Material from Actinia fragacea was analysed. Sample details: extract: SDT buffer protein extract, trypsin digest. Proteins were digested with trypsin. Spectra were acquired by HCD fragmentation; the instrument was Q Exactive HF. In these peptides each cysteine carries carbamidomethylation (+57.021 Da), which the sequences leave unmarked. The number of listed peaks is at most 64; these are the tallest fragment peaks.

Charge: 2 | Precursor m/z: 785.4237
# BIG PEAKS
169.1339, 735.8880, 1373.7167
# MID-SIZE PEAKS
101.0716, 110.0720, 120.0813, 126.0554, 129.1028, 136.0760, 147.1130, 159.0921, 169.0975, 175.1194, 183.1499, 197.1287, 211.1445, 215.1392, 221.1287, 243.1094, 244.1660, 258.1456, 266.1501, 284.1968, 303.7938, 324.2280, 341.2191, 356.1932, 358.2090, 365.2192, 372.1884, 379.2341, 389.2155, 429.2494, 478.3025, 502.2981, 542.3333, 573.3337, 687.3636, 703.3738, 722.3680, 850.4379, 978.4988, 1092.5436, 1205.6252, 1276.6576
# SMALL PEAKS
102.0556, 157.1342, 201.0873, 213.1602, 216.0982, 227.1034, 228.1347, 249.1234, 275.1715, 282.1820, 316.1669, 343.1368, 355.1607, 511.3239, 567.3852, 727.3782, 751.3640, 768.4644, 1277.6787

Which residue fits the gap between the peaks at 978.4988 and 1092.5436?
The gap amounts to 114.0448; the matching residue is asparagine (N) at residue mass 114.0429.

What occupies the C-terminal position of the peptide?
R, arginine.

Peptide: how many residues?
14 amino acid residues.

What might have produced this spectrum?
VPPAINQFAQTLDR
Chance of being right: 0.99

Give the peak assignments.
ion	m/z
imm. Q	101.0716
imm. F	120.0813
int PA	169.0975
a(2)	169.1339
y(1)	175.1194
b(2)	197.1287
int TL	215.1392
int IN	228.1347
int NQ	243.1094
int PPA	266.1501
int PAI	282.1820
int INQ	356.1932
b(4)	365.2192
int PPAI	379.2341
b(5)	478.3025
y(12)++	687.3636
y(6)	703.3738
y(13)-NH3++	727.3782
y(13)++	735.8880
y(7)	850.4379
y(8)	978.4988
y(9)	1092.5436
y(10)	1205.6252
y(11)	1276.6576
y(12)	1373.7167

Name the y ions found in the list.
y1, y6, y7, y8, y9, y10, y11, y12 and y13.

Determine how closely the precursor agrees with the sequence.
The error is +1.1 ppm relative to the theoretical m/z of 785.4228.

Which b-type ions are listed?
b2, b4 and b5.